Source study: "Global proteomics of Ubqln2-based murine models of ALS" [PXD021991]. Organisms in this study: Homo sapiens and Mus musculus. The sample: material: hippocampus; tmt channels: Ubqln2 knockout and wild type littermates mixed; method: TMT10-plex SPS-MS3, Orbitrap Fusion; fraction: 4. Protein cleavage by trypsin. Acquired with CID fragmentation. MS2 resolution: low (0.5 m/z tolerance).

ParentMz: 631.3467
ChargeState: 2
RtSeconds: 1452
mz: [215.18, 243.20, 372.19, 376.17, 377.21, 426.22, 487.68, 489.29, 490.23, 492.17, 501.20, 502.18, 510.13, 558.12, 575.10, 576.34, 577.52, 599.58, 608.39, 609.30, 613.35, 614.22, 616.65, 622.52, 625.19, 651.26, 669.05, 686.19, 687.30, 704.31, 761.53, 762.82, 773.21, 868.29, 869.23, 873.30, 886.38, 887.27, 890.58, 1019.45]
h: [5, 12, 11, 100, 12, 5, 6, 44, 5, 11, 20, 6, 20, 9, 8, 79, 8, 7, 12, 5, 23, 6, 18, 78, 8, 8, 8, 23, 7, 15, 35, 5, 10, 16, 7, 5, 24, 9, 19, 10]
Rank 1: LEEEGQSLK[TMT6plex]
Confidence: 99%
Next best: -
Elemental formula: C51[13C]4H93N12[15N]O20; Calculated mass: 1260.6764 Da; Share of listed intensity explained: 80%; Backbone bonds with an ion: 7 of 8; Precursor neutral mass: 1260.679 Da; Residues the ladder does not order: L1-E2
Assignments: a2+ 215.18 | b2+ 243.20 | b3+ 372.19 | y1+ 376.17 | y1+ iso1 377.21 | y2+ 489.29 | y2+ iso1 490.23 | b4+ 501.20 | b4+ iso1 502.18 | y7++ 510.13 | b5+ 558.12 | y3+ 576.34 | y3+ iso1 577.52 | parent-H2O++ 622.52 | b6+ 686.19 | y4+ 704.31 | y5+ 761.53 | b7+ 773.21 | b8-H2O+ 868.29 | y6-NH3+ 873.30 | b8+ 886.38 | b8+ iso1 887.27 | y6+ 890.58 | y7+ 1019.45